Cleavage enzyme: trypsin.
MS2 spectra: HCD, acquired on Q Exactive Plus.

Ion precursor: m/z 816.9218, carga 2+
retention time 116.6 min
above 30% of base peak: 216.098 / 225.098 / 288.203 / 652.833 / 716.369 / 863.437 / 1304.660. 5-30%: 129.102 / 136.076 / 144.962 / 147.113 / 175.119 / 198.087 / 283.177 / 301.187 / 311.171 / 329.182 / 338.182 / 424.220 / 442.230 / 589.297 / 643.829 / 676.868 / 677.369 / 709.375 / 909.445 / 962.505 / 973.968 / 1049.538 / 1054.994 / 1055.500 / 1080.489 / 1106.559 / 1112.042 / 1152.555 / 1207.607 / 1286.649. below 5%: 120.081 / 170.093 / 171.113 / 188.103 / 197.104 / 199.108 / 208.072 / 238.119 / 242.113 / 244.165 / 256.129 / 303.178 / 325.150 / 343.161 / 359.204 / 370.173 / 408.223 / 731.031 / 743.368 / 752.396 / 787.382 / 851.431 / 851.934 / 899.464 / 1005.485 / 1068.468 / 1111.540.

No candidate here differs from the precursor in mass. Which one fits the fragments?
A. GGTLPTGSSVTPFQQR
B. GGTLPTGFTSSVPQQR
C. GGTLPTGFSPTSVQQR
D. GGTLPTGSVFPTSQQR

Best fit: D

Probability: 99%
Ion assignments: 120.081 (imm. F), 171.113 (internal PT-CO), 175.119 (y1), 188.103 (a3), 198.087 (b3-H2O), 199.108 (internal PT), 216.098 (b3), 238.119 (internal PTG-H2O), 256.129 (internal PTG), 301.187 (a4), 303.178 (y2), 311.171 (b4-H2O), 329.182 (b4), 343.161 (internal PTGS), 408.223 (b5-H2O), 442.230 (internal PTGSV), 589.297 (internal PTGSVF), 643.829 (y12-H2O^2), 652.833 (y12^2), 709.375 (y13^2), 716.369 (y6), 752.396 (b9-H2O), 863.437 (y7), 899.464 (b10-H2O), 962.505 (y8), 1049.538 (y9), 1106.559 (y10), 1207.607 (y11), 1286.649 (y12-H2O), 1304.660 (y12)